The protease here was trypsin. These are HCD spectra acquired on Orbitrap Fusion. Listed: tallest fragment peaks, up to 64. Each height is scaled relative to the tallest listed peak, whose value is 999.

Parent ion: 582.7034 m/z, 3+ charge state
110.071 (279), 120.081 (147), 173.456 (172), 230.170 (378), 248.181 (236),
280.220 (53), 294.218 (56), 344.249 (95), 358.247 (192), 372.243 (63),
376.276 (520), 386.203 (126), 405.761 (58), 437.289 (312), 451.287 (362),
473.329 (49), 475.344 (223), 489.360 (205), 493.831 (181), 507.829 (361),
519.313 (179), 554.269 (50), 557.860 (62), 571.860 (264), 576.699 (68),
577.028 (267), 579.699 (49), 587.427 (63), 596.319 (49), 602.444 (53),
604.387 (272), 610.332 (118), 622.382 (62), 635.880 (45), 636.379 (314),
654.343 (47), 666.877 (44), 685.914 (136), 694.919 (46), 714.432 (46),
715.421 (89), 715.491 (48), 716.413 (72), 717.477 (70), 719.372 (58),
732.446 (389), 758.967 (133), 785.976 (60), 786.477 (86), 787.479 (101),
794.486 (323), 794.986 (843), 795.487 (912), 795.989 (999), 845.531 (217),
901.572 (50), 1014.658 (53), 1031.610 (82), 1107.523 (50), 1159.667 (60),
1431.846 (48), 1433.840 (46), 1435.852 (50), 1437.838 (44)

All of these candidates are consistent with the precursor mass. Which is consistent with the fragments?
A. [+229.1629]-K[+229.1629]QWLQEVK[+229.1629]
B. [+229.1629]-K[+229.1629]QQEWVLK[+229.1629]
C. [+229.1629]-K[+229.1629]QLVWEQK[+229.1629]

A
b and y ions matched to peaks: 18 for A, 9 for B and 8 for C.

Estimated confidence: 99%
Labelled peaks: y(1) 376.276, y(4) 732.446, intact tag 230.170, b(3) 2+ 451.287, b(4) 2+ 507.829, b(6) 2+ 636.379, y(3) 604.387, p-NH3 3+ 577.028, b(5) 2+ 571.860, y(2) 475.344, y(5) 845.531, b(2) 2+ 358.247, b(7) 2+ 685.914, y(4)-NH3 715.421, y(6) 1031.610, p-H2O 3+ 576.699, b(1) 587.427, y(7) 1159.667, b(1) 2+ 294.218, b(4) 1014.658, b(3) 901.572, b(2) 715.491, y(4)-H2O 714.432